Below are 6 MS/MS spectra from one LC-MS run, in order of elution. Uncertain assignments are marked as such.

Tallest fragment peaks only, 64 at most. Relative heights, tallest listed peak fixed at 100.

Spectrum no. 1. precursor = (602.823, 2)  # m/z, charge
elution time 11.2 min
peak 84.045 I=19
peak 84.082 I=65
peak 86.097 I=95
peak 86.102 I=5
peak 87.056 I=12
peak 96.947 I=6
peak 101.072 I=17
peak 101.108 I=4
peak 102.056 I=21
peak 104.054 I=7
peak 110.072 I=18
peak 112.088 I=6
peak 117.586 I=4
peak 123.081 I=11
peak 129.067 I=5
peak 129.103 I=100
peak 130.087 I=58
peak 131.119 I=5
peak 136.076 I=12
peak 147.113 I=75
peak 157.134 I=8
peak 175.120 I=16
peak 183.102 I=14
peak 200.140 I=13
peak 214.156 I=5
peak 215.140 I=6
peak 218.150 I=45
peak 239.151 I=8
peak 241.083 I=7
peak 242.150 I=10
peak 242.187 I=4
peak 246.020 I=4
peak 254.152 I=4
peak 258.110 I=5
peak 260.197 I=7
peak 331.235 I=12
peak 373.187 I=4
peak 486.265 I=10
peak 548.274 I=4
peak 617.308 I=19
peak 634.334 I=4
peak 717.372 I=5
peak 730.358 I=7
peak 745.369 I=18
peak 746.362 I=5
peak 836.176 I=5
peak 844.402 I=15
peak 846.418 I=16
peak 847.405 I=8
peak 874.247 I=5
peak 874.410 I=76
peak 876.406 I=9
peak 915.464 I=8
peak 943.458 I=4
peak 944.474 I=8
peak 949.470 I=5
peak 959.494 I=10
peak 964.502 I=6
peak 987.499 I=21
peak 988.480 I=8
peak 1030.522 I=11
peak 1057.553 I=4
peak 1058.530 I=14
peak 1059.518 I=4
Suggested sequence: VRTEMQELAK
Conf.: almost certain
Organism: Nitrospira moscoviensis; Observed mass: 1203.631 Da
Labelled peaks:
peak 84.045 I=19 [Imm-E-H2O]
peak 84.082 I=65 [Imm-K-NH3]
peak 86.097 I=95 [Imm-L/I]
peak 86.102 I=5 [?]
peak 87.056 I=12 [?]
peak 96.947 I=6 [?]
peak 101.072 I=17 [Imm-Q]
peak 101.108 I=4 [Imm-K]
peak 102.056 I=21 [Imm-E]
peak 104.054 I=7 [Imm-M]
peak 110.072 I=18 [?]
peak 112.088 I=6 [Imm-R-NH3]
peak 117.586 I=4 [?]
peak 123.081 I=11 [?]
peak 129.067 I=5 [?]
peak 129.103 I=100 [y1-H2O]
peak 130.087 I=58 [y1-NH3]
peak 131.119 I=5 [?]
peak 136.076 I=12 [?]
peak 147.113 I=75 [y1]
peak 157.134 I=8 [?]
peak 175.120 I=16 [?]
peak 183.102 I=14 [?]
peak 200.140 I=13 [y2-H2O]
peak 214.156 I=5 [?]
peak 215.140 I=6 [?]
peak 218.150 I=45 [y2]
peak 239.151 I=8 [b2-NH3]
peak 241.083 I=7 [?]
peak 242.150 I=10 [?]
peak 242.187 I=4 [?]
peak 246.020 I=4 [?]
peak 254.152 I=4 [?]
peak 258.110 I=5 [int QE]
peak 260.197 I=7 [?]
peak 331.235 I=12 [y3]
peak 373.187 I=4 [b6^2]
peak 486.265 I=10 [b4]
peak 548.274 I=4 [?]
peak 617.308 I=19 [b5]
peak 634.334 I=4 [?]
peak 717.372 I=5 [a6]
peak 730.358 I=7 [?]
peak 745.369 I=18 [b6]
peak 746.362 I=5 [?]
peak 836.176 I=5 [?]
peak 844.402 I=15 [?]
peak 846.418 I=16 [a7]
peak 847.405 I=8 [?]
peak 874.247 I=5 [?]
peak 874.410 I=76 [b7]
peak 876.406 I=9 [?]
peak 915.464 I=8 [?]
peak 943.458 I=4 [?]
peak 944.474 I=8 [?]
peak 949.470 I=5 [y8]
peak 959.494 I=10 [a8]
peak 964.502 I=6 [?]
peak 987.499 I=21 [b8]
peak 988.480 I=8 [?]
peak 1030.522 I=11 [?]
peak 1057.553 I=4 [?]
peak 1058.530 I=14 [b9]
peak 1059.518 I=4 [?]

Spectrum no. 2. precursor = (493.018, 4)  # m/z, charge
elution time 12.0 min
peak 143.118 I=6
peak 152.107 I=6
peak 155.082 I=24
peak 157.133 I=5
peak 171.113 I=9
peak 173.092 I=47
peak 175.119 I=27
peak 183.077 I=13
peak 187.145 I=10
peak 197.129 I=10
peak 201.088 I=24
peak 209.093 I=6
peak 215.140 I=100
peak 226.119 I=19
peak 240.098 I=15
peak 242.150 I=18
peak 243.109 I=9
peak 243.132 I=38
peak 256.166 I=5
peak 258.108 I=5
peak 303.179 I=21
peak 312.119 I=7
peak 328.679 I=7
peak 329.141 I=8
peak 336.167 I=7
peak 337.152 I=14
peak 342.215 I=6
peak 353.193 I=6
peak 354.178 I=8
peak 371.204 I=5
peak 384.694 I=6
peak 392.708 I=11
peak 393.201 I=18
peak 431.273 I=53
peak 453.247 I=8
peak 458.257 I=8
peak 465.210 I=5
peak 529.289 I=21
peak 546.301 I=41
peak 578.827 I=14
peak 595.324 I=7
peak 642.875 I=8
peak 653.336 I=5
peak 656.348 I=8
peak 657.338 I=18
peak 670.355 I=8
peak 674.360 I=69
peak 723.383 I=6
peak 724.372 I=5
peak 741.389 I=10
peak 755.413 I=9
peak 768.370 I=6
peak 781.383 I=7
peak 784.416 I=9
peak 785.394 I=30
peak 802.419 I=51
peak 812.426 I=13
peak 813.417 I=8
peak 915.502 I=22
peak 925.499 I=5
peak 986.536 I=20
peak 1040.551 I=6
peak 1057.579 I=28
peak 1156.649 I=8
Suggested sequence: LEAEQNKVAALQQDKQR
Conf.: almost certain
Organism: Nitrospira moscoviensis; Observed mass: 1968.043 Da
Labelled peaks:
peak 143.118 I=6 [int VA-CO]
peak 152.107 I=6 [?]
peak 155.082 I=24 [?]
peak 157.133 I=5 [?]
peak 171.113 I=9 [int VA]
peak 173.092 I=47 [int EA-CO]
peak 175.119 I=27 [y1]
peak 183.077 I=13 [int EA-H2O]
peak 187.145 I=10 [?]
peak 197.129 I=10 [?]
peak 201.088 I=24 [int EA]
peak 209.093 I=6 [?]
peak 215.140 I=100 [a2]
peak 226.119 I=19 [?]
peak 240.098 I=15 [int EQ-H2O]
peak 242.150 I=18 [int LQ]
peak 243.109 I=9 [int QN]
peak 243.132 I=38 [b2]
peak 256.166 I=5 [int AAL]
peak 258.108 I=5 [int EQ]
peak 303.179 I=21 [y2]
peak 312.119 I=7 [?]
peak 328.679 I=7 [y5-H2O^2]
peak 329.141 I=8 [?]
peak 336.167 I=7 [?]
peak 337.152 I=14 [?]
peak 342.215 I=6 [int NKV]
peak 353.193 I=6 [?]
peak 354.178 I=8 [?]
peak 371.204 I=5 [int QNK]
peak 384.694 I=6 [?]
peak 392.708 I=11 [y6-H2O^2]
peak 393.201 I=18 [y6-NH3^2]
peak 431.273 I=53 [y3]
peak 453.247 I=8 [?]
peak 458.257 I=8 [y7^2]
peak 465.210 I=5 [?]
peak 529.289 I=21 [y9^2]
peak 546.301 I=41 [y4]
peak 578.827 I=14 [y10^2]
peak 595.324 I=7 [?]
peak 642.875 I=8 [y11^2]
peak 653.336 I=5 [?]
peak 656.348 I=8 [y5-H2O]
peak 657.338 I=18 [y5-NH3]
peak 670.355 I=8 [?]
peak 674.360 I=69 [y5]
peak 723.383 I=6 [?]
peak 724.372 I=5 [?]
peak 741.389 I=10 [?]
peak 755.413 I=9 [y13-NH3^2]
peak 768.370 I=6 [?]
peak 781.383 I=7 [?]
peak 784.416 I=9 [?]
peak 785.394 I=30 [y6-NH3]
peak 802.419 I=51 [y6]
peak 812.426 I=13 [?]
peak 813.417 I=8 [b7]
peak 915.502 I=22 [y7]
peak 925.499 I=5 [?]
peak 986.536 I=20 [y8]
peak 1040.551 I=6 [y9-NH3]
peak 1057.579 I=28 [y9]
peak 1156.649 I=8 [y10]

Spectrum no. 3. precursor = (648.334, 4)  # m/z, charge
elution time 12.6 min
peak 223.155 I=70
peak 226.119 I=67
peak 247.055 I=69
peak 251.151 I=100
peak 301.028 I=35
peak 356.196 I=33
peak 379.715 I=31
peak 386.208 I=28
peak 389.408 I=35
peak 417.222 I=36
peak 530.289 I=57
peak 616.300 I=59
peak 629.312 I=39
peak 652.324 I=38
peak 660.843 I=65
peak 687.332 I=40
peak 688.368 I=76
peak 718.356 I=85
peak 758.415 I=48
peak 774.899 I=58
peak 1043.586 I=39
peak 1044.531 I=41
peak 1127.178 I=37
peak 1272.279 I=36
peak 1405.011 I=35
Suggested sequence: no reliable match
Observed mass: 2589.307 Da

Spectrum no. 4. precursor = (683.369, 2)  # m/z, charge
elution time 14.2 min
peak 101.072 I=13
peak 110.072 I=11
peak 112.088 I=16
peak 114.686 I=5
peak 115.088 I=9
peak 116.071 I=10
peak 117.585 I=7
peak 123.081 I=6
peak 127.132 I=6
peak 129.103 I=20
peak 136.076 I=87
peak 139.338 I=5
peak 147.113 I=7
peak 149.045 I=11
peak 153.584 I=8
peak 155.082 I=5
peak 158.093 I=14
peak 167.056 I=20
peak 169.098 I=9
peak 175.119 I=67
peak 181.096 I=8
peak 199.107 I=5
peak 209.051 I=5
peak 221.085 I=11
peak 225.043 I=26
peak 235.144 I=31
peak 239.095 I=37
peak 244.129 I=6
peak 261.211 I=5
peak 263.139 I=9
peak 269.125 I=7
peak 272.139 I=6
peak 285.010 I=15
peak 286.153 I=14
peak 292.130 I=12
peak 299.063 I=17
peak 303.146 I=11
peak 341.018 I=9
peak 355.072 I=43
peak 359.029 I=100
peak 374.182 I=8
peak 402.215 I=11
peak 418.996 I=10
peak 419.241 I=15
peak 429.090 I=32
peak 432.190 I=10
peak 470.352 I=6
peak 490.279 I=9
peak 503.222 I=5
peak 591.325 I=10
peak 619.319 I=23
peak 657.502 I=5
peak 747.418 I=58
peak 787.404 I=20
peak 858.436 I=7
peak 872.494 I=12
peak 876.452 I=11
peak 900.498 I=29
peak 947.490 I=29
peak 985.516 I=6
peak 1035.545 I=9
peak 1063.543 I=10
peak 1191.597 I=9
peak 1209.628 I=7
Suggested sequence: VYRAEPALYQR
Conf.: almost certain
Organism: Nitrospira moscoviensis; Observed mass: 1364.723 Da
Labelled peaks:
peak 101.072 I=13 [Imm-Q]
peak 110.072 I=11 [?]
peak 112.088 I=16 [Imm-R-NH3]
peak 114.686 I=5 [?]
peak 115.088 I=9 [?]
peak 116.071 I=10 [?]
peak 117.585 I=7 [?]
peak 123.081 I=6 [?]
peak 127.132 I=6 [?]
peak 129.103 I=20 [?]
peak 136.076 I=87 [Imm-Y]
peak 139.338 I=5 [?]
peak 147.113 I=7 [?]
peak 149.045 I=11 [?]
peak 153.584 I=8 [?]
peak 155.082 I=5 [?]
peak 158.093 I=14 [y1-NH3]
peak 167.056 I=20 [?]
peak 169.098 I=9 [int PA]
peak 175.119 I=67 [y1]
peak 181.096 I=8 [?]
peak 199.107 I=5 [?]
peak 209.051 I=5 [?]
peak 221.085 I=11 [?]
peak 225.043 I=26 [?]
peak 235.144 I=31 [a2]
peak 239.095 I=37 [?]
peak 244.129 I=6 [?]
peak 261.211 I=5 [?]
peak 263.139 I=9 [b2]
peak 269.125 I=7 [?]
peak 272.139 I=6 [?]
peak 285.010 I=15 [?]
peak 286.153 I=14 [y2-NH3]
peak 292.130 I=12 [int YQ]
peak 299.063 I=17 [?]
peak 303.146 I=11 [?]
peak 341.018 I=9 [?]
peak 355.072 I=43 [?]
peak 359.029 I=100 [?]
peak 374.182 I=8 [?]
peak 402.215 I=11 [b3-NH3]
peak 418.996 I=10 [?]
peak 419.241 I=15 [b3]
peak 429.090 I=32 [?]
peak 432.190 I=10 [?]
peak 470.352 I=6 [?]
peak 490.279 I=9 [b4]
peak 503.222 I=5 [?]
peak 591.325 I=10 [a5]
peak 619.319 I=23 [b5]
peak 657.502 I=5 [?]
peak 747.418 I=58 [y6]
peak 787.404 I=20 [b7]
peak 858.436 I=7 [y7-H2O]
peak 872.494 I=12 [a8]
peak 876.452 I=11 [y7]
peak 900.498 I=29 [b8]
peak 947.490 I=29 [y8]
peak 985.516 I=6 [?]
peak 1035.545 I=9 [?]
peak 1063.543 I=10 [b9]
peak 1191.597 I=9 [b10]
peak 1209.628 I=7 [?]

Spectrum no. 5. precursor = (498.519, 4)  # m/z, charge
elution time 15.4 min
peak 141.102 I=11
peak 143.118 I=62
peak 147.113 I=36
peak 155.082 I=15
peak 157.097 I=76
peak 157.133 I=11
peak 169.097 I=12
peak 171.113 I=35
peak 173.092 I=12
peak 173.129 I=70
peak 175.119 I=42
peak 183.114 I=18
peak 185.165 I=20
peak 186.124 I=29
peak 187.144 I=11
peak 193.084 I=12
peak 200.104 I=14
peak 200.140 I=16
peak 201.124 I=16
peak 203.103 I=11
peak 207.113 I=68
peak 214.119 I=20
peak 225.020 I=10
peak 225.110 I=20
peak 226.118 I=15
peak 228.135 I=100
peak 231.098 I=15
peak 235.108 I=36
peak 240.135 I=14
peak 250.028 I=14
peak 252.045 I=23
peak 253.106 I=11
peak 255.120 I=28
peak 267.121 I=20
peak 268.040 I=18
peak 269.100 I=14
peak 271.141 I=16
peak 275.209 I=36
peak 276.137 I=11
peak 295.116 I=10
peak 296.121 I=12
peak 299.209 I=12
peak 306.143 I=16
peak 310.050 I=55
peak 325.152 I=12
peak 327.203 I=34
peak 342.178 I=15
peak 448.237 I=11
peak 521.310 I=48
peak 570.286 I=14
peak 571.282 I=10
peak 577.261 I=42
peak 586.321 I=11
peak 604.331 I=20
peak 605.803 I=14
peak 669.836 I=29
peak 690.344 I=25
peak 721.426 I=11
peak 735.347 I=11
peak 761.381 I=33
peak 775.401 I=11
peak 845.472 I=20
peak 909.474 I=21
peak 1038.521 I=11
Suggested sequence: no peptide assigned
Observed mass: 1990.047 Da

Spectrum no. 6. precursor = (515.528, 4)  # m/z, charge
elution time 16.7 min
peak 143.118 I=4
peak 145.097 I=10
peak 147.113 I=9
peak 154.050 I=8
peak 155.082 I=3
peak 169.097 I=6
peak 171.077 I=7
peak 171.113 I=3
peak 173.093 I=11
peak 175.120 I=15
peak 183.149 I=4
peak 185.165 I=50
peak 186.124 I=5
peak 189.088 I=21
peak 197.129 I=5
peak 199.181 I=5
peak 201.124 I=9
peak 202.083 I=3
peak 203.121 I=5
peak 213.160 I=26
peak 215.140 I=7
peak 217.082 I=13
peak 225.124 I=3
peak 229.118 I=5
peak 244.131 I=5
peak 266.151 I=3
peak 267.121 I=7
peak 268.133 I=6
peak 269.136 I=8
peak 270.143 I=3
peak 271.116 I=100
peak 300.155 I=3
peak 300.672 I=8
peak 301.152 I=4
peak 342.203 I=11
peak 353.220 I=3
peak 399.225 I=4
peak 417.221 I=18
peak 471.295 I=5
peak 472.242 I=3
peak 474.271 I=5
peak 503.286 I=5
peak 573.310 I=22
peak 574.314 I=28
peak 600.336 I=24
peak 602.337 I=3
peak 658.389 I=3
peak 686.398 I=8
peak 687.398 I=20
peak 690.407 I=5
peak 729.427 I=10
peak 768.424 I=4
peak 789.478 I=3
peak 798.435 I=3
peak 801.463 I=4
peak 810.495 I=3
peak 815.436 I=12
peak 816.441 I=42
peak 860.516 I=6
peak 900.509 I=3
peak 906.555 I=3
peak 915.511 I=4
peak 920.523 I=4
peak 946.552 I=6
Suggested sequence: SEEPIELRTVHPAPPASTK
Conf.: highly likely
Organism: Nitrospira moscoviensis; Observed mass: 2058.083 Da
Labelled peaks:
peak 143.118 I=4 [?]
peak 145.097 I=10 [?]
peak 147.113 I=9 [y1]
peak 154.050 I=8 [?]
peak 155.082 I=3 [?]
peak 169.097 I=6 [?]
peak 171.077 I=7 [?]
peak 171.113 I=3 [?]
peak 173.093 I=11 [?]
peak 175.120 I=15 [?]
peak 183.149 I=4 [?]
peak 185.165 I=50 [?]
peak 186.124 I=5 [?]
peak 189.088 I=21 [a2]
peak 197.129 I=5 [?]
peak 199.181 I=5 [?]
peak 201.124 I=9 [?]
peak 202.083 I=3 [?]
peak 203.121 I=5 [?]
peak 213.160 I=26 [?]
peak 215.140 I=7 [?]
peak 217.082 I=13 [b2]
peak 225.124 I=3 [?]
peak 229.118 I=5 [?]
peak 244.131 I=5 [?]
peak 266.151 I=3 [?]
peak 267.121 I=7 [?]
peak 268.133 I=6 [?]
peak 269.136 I=8 [?]
peak 270.143 I=3 [?]
peak 271.116 I=100 [?]
peak 300.155 I=3 [?]
peak 300.672 I=8 [y6^2]
peak 301.152 I=4 [?]
peak 342.203 I=11 [?]
peak 353.220 I=3 [?]
peak 399.225 I=4 [?]
peak 417.221 I=18 [?]
peak 471.295 I=5 [?]
peak 472.242 I=3 [?]
peak 474.271 I=5 [?]
peak 503.286 I=5 [y5]
peak 573.310 I=22 [?]
peak 574.314 I=28 [?]
peak 600.336 I=24 [y6]
peak 602.337 I=3 [?]
peak 658.389 I=3 [?]
peak 686.398 I=8 [?]
peak 687.398 I=20 [?]
peak 690.407 I=5 [?]
peak 729.427 I=10 [?]
peak 768.424 I=4 [y8]
peak 789.478 I=3 [?]
peak 798.435 I=3 [?]
peak 801.463 I=4 [?]
peak 810.495 I=3 [?]
peak 815.436 I=12 [?]
peak 816.441 I=42 [?]
peak 860.516 I=6 [?]
peak 900.509 I=3 [?]
peak 906.555 I=3 [?]
peak 915.511 I=4 [?]
peak 920.523 I=4 [?]
peak 946.552 I=6 [?]

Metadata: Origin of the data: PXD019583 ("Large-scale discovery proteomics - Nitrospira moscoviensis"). Source organism: Nitrospira moscoviensis. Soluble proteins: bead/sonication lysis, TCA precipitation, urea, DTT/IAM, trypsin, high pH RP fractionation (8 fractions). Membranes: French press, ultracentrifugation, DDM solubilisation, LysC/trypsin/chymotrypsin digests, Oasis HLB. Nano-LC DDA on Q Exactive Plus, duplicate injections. The sample: strain: M-1; genome: NZ_CP011801.1; material: cells; medium: NOB mineral salts medium with nitrite; setting: membrane bioreactor, steady state; extract: membrane protein fraction (DDM solubilised). Enzyme: trypsin.